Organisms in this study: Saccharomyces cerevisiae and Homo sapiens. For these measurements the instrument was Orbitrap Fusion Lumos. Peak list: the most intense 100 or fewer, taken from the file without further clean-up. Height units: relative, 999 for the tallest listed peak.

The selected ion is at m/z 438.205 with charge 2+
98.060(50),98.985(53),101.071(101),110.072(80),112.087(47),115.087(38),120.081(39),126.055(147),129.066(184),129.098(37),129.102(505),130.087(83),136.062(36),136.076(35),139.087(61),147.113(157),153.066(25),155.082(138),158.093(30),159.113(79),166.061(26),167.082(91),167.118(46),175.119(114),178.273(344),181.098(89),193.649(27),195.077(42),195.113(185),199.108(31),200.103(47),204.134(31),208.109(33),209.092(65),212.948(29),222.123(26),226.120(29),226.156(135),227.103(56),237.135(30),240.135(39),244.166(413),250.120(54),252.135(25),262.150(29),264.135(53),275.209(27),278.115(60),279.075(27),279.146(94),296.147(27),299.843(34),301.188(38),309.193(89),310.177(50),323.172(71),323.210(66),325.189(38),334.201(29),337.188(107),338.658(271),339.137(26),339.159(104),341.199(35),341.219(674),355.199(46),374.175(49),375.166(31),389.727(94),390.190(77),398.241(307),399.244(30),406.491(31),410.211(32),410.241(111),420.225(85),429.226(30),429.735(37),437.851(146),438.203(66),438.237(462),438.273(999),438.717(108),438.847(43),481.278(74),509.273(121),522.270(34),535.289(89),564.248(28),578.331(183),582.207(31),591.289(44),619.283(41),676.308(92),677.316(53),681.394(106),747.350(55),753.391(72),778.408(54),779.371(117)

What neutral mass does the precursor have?
Taking the proton mass 1.00728 off the m/z and then multiplying by 2 gives 874.395 Da.

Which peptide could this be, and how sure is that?
GAAPT[Phospho]PPGK (confidence 0.99)

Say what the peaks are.
101.071 a2
129.066 b2
129.102 y1-H2O
130.087 y1-NH3
147.113 y1
200.103 b3
204.134 y2
240.135 AAP internal
252.135 PPG internal
279.146 b4-H2O
301.188 y3
325.189 y7-H3PO4++
338.658 y6++
339.159 y6++ M+1
374.175 y7++
398.241 y4
399.244 y4 M+1
438.203 precursor++
481.278 y5-H3PO4
578.331 y6-H3PO4
676.308 y6
677.316 y6 M+1
747.350 y7

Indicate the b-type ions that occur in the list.
b2 and b3.